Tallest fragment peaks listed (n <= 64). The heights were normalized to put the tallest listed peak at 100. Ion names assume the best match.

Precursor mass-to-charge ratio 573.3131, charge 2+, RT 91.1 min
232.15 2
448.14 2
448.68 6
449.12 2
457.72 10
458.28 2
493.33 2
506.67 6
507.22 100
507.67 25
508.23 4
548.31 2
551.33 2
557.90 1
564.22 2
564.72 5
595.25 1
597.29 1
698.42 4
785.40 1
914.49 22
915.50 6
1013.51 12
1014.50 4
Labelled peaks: {"232.15": "y2", "551.33": "b2", "698.42": "b3", "785.40": "b4", "914.49": "b5", "1013.51": "b6", "564.22": "prec-H2O^2", "915.50": "b5 13C", "1014.50": "b6 13C"}
Best candidate: [TMTpro]-FVFSEVN
Estimated confidence: 99%
Theoretical neutral mass: 1144.6089 Da
Share of listed intensity explained: 24%
Neutral mass: 1144.612 Da
Termini: one end was not made by the enzyme
Order not shown by the fragments: F1-V2

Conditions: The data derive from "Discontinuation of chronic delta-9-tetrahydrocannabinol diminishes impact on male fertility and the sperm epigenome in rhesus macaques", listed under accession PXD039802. Sample source (organism): Macaca mulatta. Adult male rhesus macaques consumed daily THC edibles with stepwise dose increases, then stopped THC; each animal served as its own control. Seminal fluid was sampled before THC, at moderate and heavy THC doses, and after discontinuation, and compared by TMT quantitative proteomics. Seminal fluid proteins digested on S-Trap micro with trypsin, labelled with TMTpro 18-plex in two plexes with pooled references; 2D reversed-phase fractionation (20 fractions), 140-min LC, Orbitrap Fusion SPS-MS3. Sample conditions: run type: fraction series; material: seminal fluid; mixed conditions: pre-THC, moderate THC, heavy THC and post-discontinuation samples plus pooled reference. Peptides were produced with trypsin as the protease. Acquisition instrument: Orbitrap Fusion. Fragment tolerance: 0.5 m/z.